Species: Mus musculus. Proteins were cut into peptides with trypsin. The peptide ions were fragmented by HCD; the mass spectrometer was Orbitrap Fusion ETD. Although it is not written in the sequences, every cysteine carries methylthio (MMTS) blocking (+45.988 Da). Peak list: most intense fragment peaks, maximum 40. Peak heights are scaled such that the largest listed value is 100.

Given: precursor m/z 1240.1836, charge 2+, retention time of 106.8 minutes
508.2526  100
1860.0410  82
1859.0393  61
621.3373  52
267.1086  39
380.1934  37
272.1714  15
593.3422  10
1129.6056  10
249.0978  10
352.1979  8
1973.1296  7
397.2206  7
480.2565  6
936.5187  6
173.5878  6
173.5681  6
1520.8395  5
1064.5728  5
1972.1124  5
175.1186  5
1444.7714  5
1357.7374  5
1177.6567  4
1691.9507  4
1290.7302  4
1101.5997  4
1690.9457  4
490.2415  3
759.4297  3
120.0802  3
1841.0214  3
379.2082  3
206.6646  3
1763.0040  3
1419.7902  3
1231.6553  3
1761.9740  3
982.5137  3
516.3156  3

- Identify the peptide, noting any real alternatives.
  {"(ac)-SHIQIPAGLTELLQGYTVEVLR": "confident"}

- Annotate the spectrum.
  175.1186 (y1), 249.0978 (b2-H2O), 267.1086 (b2), 352.1979 (a3), 379.2082 (internal-HIQ), 380.1934 (b3), 480.2565 (a4), 490.2415 (b4-H2O), 508.2526 (b4), 516.3156 (y4), 593.3422 (a5), 621.3373 (b5), 936.5187 (y8), 1064.5728 (y9), 1177.6567 (y10), 1231.6553 (p-NH3++), 1290.7302 (y11), 1419.7902 (y12), 1520.8395 (y13), 1690.9457 (y15), 1691.9507 (y15 iso1), 1761.9740 (y16), 1841.0214 (y17-H2O), 1859.0393 (y17), 1860.0410 (y17 iso1), 1972.1124 (y18), 1973.1296 (y18 iso1)

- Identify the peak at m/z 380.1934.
  At m/z 380.1934 the ion is b3, which denotes the first 3 residues (SHI), charge 1+.